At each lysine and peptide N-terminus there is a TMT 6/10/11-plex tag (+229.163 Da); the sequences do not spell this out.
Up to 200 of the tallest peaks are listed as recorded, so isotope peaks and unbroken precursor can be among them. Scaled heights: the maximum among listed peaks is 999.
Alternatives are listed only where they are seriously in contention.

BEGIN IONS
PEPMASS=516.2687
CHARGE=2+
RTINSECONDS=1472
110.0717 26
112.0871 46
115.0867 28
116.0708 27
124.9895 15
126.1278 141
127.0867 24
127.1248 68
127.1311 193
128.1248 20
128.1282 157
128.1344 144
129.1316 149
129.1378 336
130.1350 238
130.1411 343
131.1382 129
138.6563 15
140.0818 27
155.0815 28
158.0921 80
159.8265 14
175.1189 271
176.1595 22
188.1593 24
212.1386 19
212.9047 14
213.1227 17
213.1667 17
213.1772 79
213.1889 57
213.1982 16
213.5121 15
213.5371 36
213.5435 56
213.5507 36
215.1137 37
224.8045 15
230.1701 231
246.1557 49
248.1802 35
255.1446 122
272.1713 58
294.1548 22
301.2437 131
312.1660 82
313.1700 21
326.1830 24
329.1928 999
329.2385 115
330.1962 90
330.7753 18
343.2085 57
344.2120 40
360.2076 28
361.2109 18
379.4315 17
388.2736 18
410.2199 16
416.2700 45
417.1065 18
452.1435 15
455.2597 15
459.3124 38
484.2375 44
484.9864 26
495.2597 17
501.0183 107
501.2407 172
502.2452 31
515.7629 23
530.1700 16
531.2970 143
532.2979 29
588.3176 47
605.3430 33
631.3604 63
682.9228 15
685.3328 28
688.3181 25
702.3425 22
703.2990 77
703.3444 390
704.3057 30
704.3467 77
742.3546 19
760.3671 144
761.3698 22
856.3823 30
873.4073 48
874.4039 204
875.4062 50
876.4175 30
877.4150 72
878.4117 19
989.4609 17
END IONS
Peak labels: immonium R-NH3 112.0871, tag reporter 126.1278, int GP-CO 127.0867, tag reporter 127.1248, tag reporter 127.1311, tag reporter 128.1248, tag reporter 128.1282, tag reporter 128.1344, tag reporter 129.1316, tag reporter 129.1378, tag reporter 130.1350, tag reporter 130.1411, tag reporter 131.1382, int GP 155.0815, y1-NH3 158.0921, y1 175.1189, intact tag 230.1701, y2-NH3 255.1446, y2 272.1713, a1 301.2437, y3-NH3 312.1660, y3-NH3 iso1 313.1700, y3 329.1928, b1 329.2385, y3 iso1 330.1962, a2 388.2736, b2 416.2700, y5 501.2407, y5 iso1 502.2452, b3 531.2970, b3 iso1 532.2979, b4 588.3176, b5-H2O 685.3328, y7 703.2990, b5 703.3444, y7 iso1 704.3057, b5 iso1 704.3467, b6-H2O 742.3546, b6 760.3671, b6 iso1 761.3698
Top hit: VSDGDGPR
Probability: 99%
Modifications: only the fixed ones; Precursor error: -1.7 ppm; Bond coverage: 7 of 7; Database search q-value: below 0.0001

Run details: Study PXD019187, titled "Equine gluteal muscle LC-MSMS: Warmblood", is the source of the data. The sample analysed here came from Equus caballus. Protease for the digest: trypsin. The experiment used Q Exactive HF as its mass spectrometer.